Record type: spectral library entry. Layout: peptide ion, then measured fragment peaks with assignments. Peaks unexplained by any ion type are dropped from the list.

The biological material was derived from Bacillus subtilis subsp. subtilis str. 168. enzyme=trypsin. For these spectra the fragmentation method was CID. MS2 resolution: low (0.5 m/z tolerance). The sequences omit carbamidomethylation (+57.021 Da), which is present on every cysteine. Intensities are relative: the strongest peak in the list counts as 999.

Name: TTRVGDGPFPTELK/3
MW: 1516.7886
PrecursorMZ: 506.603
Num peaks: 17
260.15 92 y2
294.22 328 y5^2+
359.18 66 b3
383.78 113 b8-18^2+
392.79 169 b8^2+
416.38 200 y7^2+
457.34 426 b9-18^2+
466.33 363 b9^2+
587.33 999 y5
588.36 260 y5 isotope
621.00 82 b12-18^2+
630.33 100 b6
658.57 131 y12^2+
677.58 62 b13-18^2+
687.43 121 b7
734.46 121 y6
931.56 66 b9
Match confidence: 0.99